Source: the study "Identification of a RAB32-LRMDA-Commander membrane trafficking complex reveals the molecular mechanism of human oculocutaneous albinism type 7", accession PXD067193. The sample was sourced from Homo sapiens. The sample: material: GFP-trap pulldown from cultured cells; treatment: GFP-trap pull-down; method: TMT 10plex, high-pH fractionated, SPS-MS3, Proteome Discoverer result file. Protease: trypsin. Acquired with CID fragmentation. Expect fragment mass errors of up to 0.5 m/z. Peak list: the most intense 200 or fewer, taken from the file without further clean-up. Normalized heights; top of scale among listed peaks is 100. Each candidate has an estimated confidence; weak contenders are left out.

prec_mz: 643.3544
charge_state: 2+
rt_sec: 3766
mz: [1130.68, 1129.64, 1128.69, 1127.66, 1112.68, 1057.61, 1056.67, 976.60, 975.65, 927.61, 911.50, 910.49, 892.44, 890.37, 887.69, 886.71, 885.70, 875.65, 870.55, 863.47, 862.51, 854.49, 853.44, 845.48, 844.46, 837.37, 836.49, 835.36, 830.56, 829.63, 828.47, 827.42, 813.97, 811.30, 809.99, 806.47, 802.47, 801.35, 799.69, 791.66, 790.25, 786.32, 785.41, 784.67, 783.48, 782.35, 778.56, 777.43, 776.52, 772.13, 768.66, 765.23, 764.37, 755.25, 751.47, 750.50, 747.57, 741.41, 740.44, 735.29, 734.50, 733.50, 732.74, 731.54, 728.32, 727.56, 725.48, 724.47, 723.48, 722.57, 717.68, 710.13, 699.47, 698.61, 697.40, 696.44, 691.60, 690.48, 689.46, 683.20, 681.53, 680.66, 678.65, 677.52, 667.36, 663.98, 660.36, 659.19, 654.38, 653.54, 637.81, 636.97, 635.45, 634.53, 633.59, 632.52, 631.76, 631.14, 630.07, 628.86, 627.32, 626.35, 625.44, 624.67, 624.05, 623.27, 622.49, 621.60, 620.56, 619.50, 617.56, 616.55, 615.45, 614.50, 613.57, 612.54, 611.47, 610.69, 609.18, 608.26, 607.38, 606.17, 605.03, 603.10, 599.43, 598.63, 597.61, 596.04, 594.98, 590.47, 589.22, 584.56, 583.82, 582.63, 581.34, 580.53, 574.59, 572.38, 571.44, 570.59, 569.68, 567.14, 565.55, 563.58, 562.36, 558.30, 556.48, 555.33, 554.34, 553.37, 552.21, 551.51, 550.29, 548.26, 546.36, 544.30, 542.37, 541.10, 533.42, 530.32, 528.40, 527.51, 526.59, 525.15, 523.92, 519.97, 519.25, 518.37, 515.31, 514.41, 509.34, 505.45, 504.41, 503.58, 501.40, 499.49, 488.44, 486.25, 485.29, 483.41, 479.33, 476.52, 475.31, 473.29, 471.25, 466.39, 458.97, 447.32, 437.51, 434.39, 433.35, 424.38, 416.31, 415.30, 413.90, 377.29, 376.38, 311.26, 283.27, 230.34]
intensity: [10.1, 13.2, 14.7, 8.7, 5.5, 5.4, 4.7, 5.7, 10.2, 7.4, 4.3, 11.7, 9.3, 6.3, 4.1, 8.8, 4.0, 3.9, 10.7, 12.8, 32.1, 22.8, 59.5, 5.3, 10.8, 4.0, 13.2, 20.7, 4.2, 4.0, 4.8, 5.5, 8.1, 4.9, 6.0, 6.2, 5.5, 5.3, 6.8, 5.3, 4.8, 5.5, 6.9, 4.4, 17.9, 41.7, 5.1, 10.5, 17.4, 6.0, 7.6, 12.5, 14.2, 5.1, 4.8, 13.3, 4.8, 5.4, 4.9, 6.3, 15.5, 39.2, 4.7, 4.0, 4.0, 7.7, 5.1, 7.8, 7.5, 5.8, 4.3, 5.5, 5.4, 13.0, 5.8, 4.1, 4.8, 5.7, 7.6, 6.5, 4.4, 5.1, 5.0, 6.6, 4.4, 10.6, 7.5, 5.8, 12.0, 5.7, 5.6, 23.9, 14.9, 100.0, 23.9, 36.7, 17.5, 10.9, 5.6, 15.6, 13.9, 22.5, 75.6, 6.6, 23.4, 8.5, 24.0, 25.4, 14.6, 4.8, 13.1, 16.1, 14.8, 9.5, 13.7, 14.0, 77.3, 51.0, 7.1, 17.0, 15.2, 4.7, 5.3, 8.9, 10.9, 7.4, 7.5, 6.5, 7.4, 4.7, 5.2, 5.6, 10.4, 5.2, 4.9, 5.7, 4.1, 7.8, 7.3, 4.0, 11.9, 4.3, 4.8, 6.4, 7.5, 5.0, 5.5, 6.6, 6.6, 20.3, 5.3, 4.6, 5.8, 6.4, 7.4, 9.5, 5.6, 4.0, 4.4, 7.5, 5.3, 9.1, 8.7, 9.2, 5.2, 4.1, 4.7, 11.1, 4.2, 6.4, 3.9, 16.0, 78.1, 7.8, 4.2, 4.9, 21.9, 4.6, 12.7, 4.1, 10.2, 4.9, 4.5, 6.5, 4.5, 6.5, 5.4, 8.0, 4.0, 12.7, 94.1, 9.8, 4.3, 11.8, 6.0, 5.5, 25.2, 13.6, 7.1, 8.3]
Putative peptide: FYLETQAGK[TMT6plex], secure, 99%
Modified residues: a TMT 6/10/11-plex tag on K9
Mass error: +2.0 ppm
Matched intensity: 34%
Neutral mass: 1284.694 Da
Peak identities:
376.38 → y(1)
433.35 → y(2)
504.41 → y(3)
632.52 → y(4)
733.50 → y(5)
862.51 → y(6)
975.65 → y(7)
488.44 → y(7) 2+
311.26 → b(2)
424.38 → b(3)
553.37 → b(4)
654.38 → b(5)
782.35 → b(6)
853.44 → b(7)
910.49 → b(8)
415.30 → y(2)-H2O
615.45 → y(4)-NH3
764.37 → b(6)-H2O
892.44 → b(8)-H2O
634.53 → prec-H2O 2+
377.29 → y(1) iso1
434.39 → y(2) iso1
505.45 → y(3) iso1
554.34 → b(4) iso1
734.50 → y(5) iso1
783.48 → b(6) iso1
854.49 → b(7) iso1
863.47 → y(6) iso1
911.50 → b(8) iso1
976.60 → y(7) iso1